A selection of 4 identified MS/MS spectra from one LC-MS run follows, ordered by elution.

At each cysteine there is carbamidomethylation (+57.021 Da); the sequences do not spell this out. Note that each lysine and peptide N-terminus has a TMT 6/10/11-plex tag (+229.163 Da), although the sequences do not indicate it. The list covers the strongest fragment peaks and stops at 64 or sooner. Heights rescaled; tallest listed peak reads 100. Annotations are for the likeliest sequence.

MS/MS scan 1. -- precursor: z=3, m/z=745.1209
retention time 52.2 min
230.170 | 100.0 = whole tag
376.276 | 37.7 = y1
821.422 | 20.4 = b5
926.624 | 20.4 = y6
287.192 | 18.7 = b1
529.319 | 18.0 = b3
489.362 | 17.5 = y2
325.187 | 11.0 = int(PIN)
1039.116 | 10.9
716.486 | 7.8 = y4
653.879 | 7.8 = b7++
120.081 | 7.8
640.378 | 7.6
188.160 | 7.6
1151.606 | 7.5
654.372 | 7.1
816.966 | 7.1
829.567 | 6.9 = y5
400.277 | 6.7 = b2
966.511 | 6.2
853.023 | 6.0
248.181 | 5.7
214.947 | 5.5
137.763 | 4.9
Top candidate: GIEYEQKPINLIK at M+1 (secure, 99%)
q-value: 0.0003
Protein: Maleylacetoacetate isomerase (gstz1, Q6DGL3)
Organism: Danio rerio

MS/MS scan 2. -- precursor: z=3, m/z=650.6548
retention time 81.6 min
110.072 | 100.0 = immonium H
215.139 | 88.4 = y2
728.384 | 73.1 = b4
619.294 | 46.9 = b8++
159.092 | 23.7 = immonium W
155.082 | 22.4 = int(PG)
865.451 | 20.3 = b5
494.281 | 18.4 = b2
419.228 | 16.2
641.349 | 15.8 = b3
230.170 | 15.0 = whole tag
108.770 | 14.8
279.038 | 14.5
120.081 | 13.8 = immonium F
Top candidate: TYFSHWADLSPGSGPV (probable, 90%)
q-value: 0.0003
Protein: Hemoglobin subunit alpha (hbaa1, Q90487)
Organism: Danio rerio

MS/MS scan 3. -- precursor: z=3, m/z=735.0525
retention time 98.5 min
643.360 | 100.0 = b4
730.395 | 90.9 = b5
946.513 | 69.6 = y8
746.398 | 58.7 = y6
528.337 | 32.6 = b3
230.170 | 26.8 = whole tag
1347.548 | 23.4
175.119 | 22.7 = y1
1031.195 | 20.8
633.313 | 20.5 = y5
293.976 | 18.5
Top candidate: NLADSIN[Deamidated]GEISILCNALR (probable, 90%)
Protein: Phenylalanine-4-hydroxylase (pah, Q6PHI7)
Organism: Danio rerio

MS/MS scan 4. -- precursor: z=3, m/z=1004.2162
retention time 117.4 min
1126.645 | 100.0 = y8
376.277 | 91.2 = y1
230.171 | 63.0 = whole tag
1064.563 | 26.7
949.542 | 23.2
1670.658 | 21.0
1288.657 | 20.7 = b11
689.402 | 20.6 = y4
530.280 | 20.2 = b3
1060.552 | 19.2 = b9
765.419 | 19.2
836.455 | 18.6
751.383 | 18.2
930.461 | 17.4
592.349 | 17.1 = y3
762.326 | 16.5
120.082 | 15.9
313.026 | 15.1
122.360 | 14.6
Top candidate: EGNASGTTLLDALDAILPPSRPTDK (probable, 90%)
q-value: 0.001
Protein: Elongation factor 1-alpha (eef1a, Q92005)
Organism: Danio rerio

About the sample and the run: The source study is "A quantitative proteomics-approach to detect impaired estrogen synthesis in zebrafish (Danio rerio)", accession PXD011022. Sample source (organism): Danio rerio. Zebrafish were exposed for 21 days to the aromatase inhibitor fadrozole at 0, 0.1, 1 and 10 µg/L in a fish short-term reproduction assay to link aromatase inhibition with reproductive effects. Liver and gonad proteomes of each sex were quantified by TMT-6plex, with the dose groups and replicates pooled into one multiplexed run per tissue. Tissue homogenized in urea/thiourea/CHAPS/TEAB; TCEP reduction, iodoacetamide alkylation, overnight trypsin digestion; TMT-6plex labelling and pooling; nanoLC gradient 5–95% acetonitrile, data-dependent acquisition on Q Exactive. The sample: material: liver; time: 21 days exposure. The digest was prepared with trypsin. Data acquired on Q Exactive.